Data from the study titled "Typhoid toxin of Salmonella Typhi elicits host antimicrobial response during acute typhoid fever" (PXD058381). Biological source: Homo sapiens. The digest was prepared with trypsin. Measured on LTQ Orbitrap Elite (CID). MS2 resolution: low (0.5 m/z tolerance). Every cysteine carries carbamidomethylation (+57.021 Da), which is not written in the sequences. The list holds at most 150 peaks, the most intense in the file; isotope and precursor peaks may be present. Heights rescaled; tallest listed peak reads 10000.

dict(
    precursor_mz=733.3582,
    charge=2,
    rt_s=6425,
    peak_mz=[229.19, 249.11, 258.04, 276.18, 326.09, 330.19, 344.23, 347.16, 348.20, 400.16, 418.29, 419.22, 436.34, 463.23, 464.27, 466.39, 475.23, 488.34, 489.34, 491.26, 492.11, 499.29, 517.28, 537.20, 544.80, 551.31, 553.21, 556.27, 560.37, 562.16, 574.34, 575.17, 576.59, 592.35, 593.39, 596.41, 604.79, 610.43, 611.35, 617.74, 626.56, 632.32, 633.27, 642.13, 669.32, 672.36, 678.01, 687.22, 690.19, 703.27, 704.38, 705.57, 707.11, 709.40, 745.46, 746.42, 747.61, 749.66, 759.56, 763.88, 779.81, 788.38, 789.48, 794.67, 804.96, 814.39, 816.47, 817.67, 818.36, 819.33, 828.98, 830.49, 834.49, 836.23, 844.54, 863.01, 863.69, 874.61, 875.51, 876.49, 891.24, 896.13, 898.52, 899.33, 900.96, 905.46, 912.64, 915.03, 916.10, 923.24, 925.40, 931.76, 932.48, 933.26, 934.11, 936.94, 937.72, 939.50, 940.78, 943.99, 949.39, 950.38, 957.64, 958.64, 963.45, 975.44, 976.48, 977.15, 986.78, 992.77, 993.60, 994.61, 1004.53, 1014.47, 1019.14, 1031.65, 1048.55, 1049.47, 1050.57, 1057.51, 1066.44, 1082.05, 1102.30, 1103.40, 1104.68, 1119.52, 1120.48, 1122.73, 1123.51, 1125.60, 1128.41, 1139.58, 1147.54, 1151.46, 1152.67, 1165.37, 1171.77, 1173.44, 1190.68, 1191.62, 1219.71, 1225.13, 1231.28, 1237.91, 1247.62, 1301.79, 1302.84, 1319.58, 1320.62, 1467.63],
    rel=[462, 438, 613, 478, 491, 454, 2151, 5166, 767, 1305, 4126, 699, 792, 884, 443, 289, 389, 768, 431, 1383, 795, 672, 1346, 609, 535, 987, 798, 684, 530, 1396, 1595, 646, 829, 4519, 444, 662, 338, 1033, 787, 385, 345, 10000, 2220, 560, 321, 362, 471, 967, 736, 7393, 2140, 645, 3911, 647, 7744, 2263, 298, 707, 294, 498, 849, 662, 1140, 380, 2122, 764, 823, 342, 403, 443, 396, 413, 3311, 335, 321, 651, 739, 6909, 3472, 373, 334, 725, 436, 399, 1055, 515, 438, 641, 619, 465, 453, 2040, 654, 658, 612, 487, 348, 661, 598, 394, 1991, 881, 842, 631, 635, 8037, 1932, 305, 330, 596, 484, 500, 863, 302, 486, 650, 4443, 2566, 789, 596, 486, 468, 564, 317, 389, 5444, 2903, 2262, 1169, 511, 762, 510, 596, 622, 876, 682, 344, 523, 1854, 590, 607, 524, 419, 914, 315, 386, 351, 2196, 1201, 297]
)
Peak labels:
276.18 → y2
347.16 → y3
418.29 → y4
517.28 → y5
632.32 → y6
745.46 → y7
874.61 → y8
975.44 → y9
1122.73 → y10
562.16 → y10++
229.19 → b2
344.23 → b3
491.26 → b4
592.35 → b5
834.49 → b7
949.39 → b8
1048.55 → b9
1119.52 → b10
1190.68 → b11
1319.58 → b12
330.19 → y3-NH3
400.16 → y4-H2O
499.29 → y5-H2O
1104.68 → y10-H2O
1219.71 → y11-H2O
610.43 → y11-H2O++
326.09 → b3-H2O
574.34 → b5-H2O
703.27 → b6-H2O
816.47 → b7-H2O
463.23 → a4
419.22 → y4 13C
575.17 → b5-H2O 13C
593.39 → b5 13C
633.27 → y6 13C
704.38 → b6-H2O 13C
746.42 → y7 13C
817.67 → b7-H2O 13C
875.51 → y8 13C
950.38 → b8 13C
976.48 → y9 13C
1049.47 → b9 13C
1120.48 → b10 13C
1191.62 → b11 13C
1320.62 → b12 13C
Suggested sequence: (+27.99)-SLDFTELDVAAEK [80%]
Precursor neutral mass: 1464.702 Da